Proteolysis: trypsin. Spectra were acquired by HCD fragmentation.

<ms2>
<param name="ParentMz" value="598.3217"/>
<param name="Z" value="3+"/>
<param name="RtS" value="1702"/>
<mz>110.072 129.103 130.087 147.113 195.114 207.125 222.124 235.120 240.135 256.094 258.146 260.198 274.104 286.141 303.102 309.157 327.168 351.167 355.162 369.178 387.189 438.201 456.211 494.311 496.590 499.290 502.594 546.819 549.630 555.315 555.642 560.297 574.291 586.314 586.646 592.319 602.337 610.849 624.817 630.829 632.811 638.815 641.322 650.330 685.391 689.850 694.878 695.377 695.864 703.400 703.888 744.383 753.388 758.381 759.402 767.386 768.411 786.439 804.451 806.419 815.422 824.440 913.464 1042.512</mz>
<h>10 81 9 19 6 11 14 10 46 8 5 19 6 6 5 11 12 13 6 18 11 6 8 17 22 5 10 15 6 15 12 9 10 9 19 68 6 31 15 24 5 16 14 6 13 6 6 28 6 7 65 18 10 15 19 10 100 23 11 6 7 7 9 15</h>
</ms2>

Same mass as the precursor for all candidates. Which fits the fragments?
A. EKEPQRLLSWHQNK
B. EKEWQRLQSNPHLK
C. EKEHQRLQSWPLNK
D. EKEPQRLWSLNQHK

It is B, EKEWQRLQSNPHLK. Series b and y, matched ions: 6 for A, 12 for B, 5 for C and 5 for D.

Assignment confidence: firm
Marked peaks: 110.072: H immonium; 129.103: y1-H2O; 130.087: y1-NH3; 147.113: y1; 207.125: PH-CO internal; 235.120: PH internal; 240.135: b2-H2O; 258.146: b2; 260.198: y2; 351.167: b5²⁺; 369.178: b3-H2O; 387.189: b3; 494.311: y4; 546.819: y9²⁺; 592.319: precursor-H2O³⁺; 602.337: y10-NH3²⁺; 610.849: y10²⁺; 641.322: b10-H2O²⁺; 650.330: b10²⁺; 689.850: b11-H2O²⁺; 694.878: y11-H2O²⁺; 703.888: y11²⁺; 758.381: b12-H2O²⁺; 759.402: y12-H2O²⁺; 767.386: b12²⁺; 768.411: y12²⁺; 806.419: y7-NH3